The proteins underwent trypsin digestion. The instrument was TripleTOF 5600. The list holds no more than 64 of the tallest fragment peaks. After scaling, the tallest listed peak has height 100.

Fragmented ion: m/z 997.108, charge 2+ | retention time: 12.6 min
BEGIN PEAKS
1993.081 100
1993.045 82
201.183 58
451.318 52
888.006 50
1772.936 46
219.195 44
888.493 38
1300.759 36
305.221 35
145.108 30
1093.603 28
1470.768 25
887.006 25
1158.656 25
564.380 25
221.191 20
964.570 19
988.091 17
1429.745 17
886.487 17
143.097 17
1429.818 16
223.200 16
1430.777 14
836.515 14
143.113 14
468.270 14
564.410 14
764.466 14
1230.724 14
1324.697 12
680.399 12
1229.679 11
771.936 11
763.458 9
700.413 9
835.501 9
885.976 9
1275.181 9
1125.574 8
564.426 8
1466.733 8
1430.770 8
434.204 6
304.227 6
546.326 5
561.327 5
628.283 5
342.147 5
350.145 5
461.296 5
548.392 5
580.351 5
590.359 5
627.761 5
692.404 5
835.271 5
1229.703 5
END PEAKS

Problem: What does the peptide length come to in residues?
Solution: Peptide length = 9 residues.

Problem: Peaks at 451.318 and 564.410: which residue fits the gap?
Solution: The gap equals 113.092 and corresponds to leucine or isoleucine (L/I), which has a residue mass of 113.084.

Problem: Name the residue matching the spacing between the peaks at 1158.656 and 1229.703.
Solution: Observed difference: 71.047. Matching residue: alanine (A). Residue mass: 71.037.

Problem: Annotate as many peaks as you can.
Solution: y1 (451.318) | y2 (564.410) | y6 (964.570) | y7 (1093.603) | y8^2 (763.458) | b1 (468.270) | b4 (1158.656) | b5 (1229.703) | b6 (1300.759) | b8^2 (771.936) | p-H2O^2 (988.091)

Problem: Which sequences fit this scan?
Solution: [iTRAQ8plex]-YK[iTRAQ8plex]EEAAELK[iTRAQ8plex] 0.99

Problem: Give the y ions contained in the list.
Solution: y1, y2, y6, y7 and y8.

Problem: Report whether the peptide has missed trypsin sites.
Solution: 1 found, after K2.